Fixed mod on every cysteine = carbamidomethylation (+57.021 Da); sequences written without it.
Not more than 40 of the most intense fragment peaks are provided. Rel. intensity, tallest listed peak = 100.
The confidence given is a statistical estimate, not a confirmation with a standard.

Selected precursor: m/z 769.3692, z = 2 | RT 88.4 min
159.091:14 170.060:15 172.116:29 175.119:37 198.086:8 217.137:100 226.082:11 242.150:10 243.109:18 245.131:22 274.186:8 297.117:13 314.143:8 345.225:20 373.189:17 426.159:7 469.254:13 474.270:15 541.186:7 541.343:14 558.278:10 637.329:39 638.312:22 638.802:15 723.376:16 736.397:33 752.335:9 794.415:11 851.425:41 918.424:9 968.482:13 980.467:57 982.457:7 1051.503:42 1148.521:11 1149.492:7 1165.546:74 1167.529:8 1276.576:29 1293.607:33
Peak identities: 175.119 = y1; 274.186 = y2; 345.225 = y3; 474.270 = y4; 637.329 = y5; 736.397 = y6; 851.425 = y7; 980.467 = y8; 1051.503 = y9; 1165.546 = y10; 1293.607 = y11; 245.131 = b2; 373.189 = b3; 1148.521 = y10-NH3; 1276.576 = y11-NH3; 217.137 = a2; 242.150 = internal IQ; 243.109 = internal QN; 314.143 = internal QNA
Suggested sequence: MIQNAEDVYEAVR
P(correct): 0.99
PTMs: none
Elemental formula: C65H104N18O23S
Error: -0.3 ppm
Matched intensity: 70%
Cleavages seen: 11 of 12
Organism: Rattus norvegicus

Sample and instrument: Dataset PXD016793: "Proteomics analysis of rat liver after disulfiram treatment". Organism: Rattus norvegicus. Experimental condition: strain: Sprague-Dawley; material: liver; treatment: none (standard diet alone); dose: 0 mg/kg body weight; medium: standard diet; time: 12 weeks. Proteins were proteolysed with trypsin. Which instrument and fragmentation? Q Exactive and HCD.